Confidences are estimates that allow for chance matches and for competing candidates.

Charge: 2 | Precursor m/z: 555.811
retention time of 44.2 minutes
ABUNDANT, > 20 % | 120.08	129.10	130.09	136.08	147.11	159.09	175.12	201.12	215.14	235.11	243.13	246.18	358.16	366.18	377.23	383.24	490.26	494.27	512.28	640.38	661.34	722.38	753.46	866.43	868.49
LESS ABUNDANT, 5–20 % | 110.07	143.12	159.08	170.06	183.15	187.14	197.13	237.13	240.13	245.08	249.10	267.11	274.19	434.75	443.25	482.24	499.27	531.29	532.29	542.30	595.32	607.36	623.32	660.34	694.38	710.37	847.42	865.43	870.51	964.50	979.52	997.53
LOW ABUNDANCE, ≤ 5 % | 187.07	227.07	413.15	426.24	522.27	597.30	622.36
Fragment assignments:
ion	m/z
y1	147.11
y2	246.18
y3	383.24
y4	512.28
y5	640.38
y6	753.46
y6++	377.23
y7	868.49
y7++	434.75
y8	997.53
y8++	499.27
b2	243.13
b3	358.16
b7	865.43
b8	964.50
y1-H2O	129.10
y1-NH3	130.09
y4-H2O	494.27
y7-NH3++	426.24
y8-H2O	979.52
y8-H2O++	490.26
b6-H2O	710.37
a2	215.14
int ED-H2O	227.07
int HV	237.13
int ED	245.08
int EH-H2O	249.10
int EH	267.11
int EHV	366.18
immonium H	110.07
What it could be:
#1 LEDIKEHVK: 99%
Modifications: none | Molecular formula: C49H83N13O16 | Measured neutral mass: 1109.607 Da | Order not fixed by the main ion series: none

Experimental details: The sample was sourced from Homo sapiens. For these spectra the fragmentation method was HCD.